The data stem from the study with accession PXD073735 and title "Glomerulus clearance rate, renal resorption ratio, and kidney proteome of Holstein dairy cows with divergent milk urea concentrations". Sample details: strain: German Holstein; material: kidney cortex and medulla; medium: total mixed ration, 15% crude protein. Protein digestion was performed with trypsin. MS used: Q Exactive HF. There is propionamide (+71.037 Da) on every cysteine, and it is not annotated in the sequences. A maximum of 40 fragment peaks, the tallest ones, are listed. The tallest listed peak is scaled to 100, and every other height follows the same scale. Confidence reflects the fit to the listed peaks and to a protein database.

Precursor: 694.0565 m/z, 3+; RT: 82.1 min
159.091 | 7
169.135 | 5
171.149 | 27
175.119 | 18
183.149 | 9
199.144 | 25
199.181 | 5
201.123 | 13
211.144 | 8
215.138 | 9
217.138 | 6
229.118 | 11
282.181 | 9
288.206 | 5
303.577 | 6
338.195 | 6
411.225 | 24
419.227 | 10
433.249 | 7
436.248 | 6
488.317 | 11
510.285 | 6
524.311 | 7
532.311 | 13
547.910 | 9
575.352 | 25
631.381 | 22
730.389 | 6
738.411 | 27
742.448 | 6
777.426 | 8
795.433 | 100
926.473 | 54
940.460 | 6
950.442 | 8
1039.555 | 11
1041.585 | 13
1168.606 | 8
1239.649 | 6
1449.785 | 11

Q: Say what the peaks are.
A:
| m/z | ion |
|---|---|
| 171.149 | a2 |
| 175.119 | y1 |
| 183.149 | internal-PL-CO |
| 199.144 | b2 |
| 201.123 | internal-TV |
| 211.144 | internal-PL |
| 282.181 | internal-PLA |
| 288.206 | y2 |
| 411.225 | internal-PLAE |
| 488.317 | y4 |
| 532.311 | b5 |
| 575.352 | y5 |
| 631.381 | b6 |
| 738.411 | y6 |
| 777.426 | y7-H2O |
| 795.433 | y7 |
| 926.473 | y8 |
| 1039.555 | y9 |
| 1041.585 | b10 |
| 1168.606 | y10 |
| 1239.649 | y11 |
| 1449.785 | y13 |

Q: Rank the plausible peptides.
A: VVIGYVPLAEIMGYSTVLR
Match confidence: very strong

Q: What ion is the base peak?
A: That's y7 at m/z 795.433, in other words the last 7 residues (GYSTVLR), charge 1+.

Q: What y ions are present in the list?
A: y1, y2, y4, y5, y6, y7, y8, y9, y10, y11 and y13.

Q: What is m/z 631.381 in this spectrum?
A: The m/z 631.381 peak is b6, meaning the first 6 residues (VVIGYV), charge 1+.